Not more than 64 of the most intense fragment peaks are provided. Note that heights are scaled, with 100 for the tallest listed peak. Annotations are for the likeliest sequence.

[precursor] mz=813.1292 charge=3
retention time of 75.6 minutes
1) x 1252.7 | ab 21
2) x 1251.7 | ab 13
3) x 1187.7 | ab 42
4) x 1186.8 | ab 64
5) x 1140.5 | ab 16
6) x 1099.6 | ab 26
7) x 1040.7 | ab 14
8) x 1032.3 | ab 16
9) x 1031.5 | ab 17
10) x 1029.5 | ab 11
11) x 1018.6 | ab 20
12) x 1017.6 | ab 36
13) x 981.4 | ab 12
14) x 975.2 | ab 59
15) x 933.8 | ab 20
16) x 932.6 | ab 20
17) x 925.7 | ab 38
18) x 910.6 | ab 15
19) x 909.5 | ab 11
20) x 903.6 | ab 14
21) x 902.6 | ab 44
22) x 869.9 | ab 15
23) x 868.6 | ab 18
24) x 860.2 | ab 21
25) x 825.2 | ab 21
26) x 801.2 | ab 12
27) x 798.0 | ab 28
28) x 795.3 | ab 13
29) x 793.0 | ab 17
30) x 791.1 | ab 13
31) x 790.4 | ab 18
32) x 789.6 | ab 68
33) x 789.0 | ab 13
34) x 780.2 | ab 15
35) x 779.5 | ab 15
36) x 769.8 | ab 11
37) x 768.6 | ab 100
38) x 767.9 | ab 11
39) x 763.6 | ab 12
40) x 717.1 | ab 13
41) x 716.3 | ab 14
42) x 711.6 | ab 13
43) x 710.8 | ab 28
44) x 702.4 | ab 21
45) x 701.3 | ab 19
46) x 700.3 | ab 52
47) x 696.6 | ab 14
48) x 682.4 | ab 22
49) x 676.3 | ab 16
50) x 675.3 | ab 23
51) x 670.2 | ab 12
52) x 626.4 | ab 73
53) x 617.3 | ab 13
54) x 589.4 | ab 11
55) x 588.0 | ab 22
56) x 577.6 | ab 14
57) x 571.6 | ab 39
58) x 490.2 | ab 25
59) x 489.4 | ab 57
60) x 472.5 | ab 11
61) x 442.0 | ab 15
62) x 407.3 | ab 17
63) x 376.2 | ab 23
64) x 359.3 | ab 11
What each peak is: 376.2 [y1], 489.4 [y2], 702.4 [y4], 789.6 [y5], 902.6 [y6], 1017.6 [y7], 1251.7 [y9], 626.4 [y9++], 670.2 [y10++], 769.8 [y12++], 869.9 [y14++], 571.6 [b3], 700.3 [b4], 1099.6 [b8], 1186.8 [b9], 710.8 [b11++], 768.6 [b12++], 825.2 [b13++], 868.6 [b14++], 925.7 [b15++], 975.2 [b16++], 682.4 [b4-H2O], 359.3 [b1 or y1-NH3], 490.2 [y2 13C], 701.3 [b4 13C], 790.4 [y5 13C], 903.6 [y6 13C], 1018.6 [y7 13C], 1187.7 [b9 13C]
Best candidate: (+229.16)-ELVELSQASPHDISNVLK(+229.16) (0.99)
Modifications: a TMT 6/10/11-plex tag on the N-terminus and a TMT 6/10/11-plex tag on K18
Chemical formula: C102[13C]8H183N25[15N]2O34
Monoisotopic mass: 2436.3630 Da
Matched intensity: 65%
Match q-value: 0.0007
Neutral mass: 2436.366 Da

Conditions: Species in the dataset: Homo sapiens and Mus musculus. The study asks how the CTLH (GID) ubiquitin ligase complex, directed by YPEL5, eliminates RNA-regulatory proteins during late erythropoiesis. These runs are the 12 basic reversed-phase fractions of one TMT-multiplexed proteomics experiment on sorted blood reticulocytes, apparently comparing mice deficient in UBE2H or MAEA (CTLH pathway components) with controls. Sorted reticulocytes lysed in urea, reduced/alkylated, chloroform-methanol precipitated, Trypsin/LysC digested, TMT labeled, pooled, basic pH reversed-phase fractionated (12 fractions), nanoLC on Accucore C18, Orbitrap Lumos/Ascend with FAIMS in SPS-MS3 mode. Sample conditions: material: sorted blood reticulocytes; method: TMT multiplexed, SPS-MS3 with FAIMS; fraction: BPRP fraction 06. Peptides were produced with trypsin as the protease. Acquired with CID fragmentation. Low-resolution MS/MS; allow 0.5 m/z on fragment masses.